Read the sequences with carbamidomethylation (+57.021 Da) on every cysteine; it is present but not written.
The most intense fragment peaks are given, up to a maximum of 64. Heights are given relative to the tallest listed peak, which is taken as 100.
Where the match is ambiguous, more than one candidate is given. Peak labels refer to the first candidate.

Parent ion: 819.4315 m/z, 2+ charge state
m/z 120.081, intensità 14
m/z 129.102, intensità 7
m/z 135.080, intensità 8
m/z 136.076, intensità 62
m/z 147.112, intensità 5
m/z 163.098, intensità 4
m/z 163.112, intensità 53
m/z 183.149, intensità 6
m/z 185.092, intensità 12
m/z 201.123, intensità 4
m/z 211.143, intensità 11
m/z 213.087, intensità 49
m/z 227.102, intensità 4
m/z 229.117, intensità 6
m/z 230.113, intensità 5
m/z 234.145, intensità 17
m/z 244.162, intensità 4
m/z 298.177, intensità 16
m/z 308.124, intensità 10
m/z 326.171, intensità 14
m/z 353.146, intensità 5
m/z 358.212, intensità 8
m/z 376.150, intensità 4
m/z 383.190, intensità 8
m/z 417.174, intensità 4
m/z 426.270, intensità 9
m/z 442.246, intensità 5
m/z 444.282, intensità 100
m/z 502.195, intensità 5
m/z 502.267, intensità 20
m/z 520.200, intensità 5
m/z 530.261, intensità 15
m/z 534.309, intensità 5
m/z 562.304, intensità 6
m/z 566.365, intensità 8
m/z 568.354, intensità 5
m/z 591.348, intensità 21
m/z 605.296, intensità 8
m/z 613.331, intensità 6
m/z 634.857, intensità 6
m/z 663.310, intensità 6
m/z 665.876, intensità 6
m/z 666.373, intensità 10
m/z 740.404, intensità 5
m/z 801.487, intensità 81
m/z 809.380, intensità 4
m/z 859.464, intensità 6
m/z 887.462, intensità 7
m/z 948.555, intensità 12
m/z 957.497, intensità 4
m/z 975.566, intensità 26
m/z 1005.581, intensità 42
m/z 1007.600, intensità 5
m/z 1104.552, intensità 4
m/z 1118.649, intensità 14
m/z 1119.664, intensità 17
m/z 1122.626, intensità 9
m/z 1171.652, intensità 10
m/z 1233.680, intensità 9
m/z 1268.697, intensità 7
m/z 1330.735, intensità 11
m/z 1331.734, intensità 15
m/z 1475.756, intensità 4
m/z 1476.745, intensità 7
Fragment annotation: 147.112 [y(1) +K] | 234.145 [y(2) +S] | 444.282 [y(4) +PL] | 591.348 [y(5) +F] | 801.487 [y(7) +PL] | 948.555 [y(8) +F] | 1005.581 [y(9) +G] | 1118.649 [y(10) +I] | 1233.680 [y(11) +D] | 1330.735 [y(12) +P] | 665.876 [y(12)^2] | 308.124 [b(3) +SGY] | 520.200 [b(5) +PD] | 129.102 [y(1)-H2O] | 426.270 [y(4)-H2O] | 502.195 [b(5)-H2O] | 183.149 [PL-CO internal] | 185.092 [PD-CO internal] | 201.123 [LS internal] | 211.143 [PL internal] | 213.087 [PD internal] | 229.117 [DI internal] | 298.177 [PLS internal] | 326.171 [PDI internal] | 358.212 [FPL internal] | 376.150 [YPD internal] | 383.190 [PDIG internal] | 530.261 [PDIGF internal] | 120.081 [imm(F)] | 136.076 [imm(Y)] | 666.373 [y(12)^2+i] | 1331.734 [y(12)+i]
Interpretation: SGYPDIGFPLFPLSK, almost certain
PTMs: none | Formula: C80H116N16O21 | Monoisotopic mass: 1636.8501 Da | Bonds covered: 10 of 14 | Residues the ladder does not order: S1-Y3, P9-L10, P12-L13

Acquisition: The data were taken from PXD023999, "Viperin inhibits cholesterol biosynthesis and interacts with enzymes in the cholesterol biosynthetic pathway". The sample was sourced from Homo sapiens. The study asks how the antiviral protein viperin affects cholesterol biosynthesis and which proteins it binds. FLAG-tagged viperin or empty vector was expressed in HEK293T cells, and anti-FLAG immunoprecipitates were analysed by label-free proteomics in triplicate to define the viperin interactome. Sample details: strain: HEK293T; material: cells; genotype: 3x-FLAG empty vector; treatment: anti-FLAG pull-down; extract: anti-FLAG immunoprecipitation. Digest: trypsin. Instrument and fragmentation method: Orbitrap Fusion, HCD.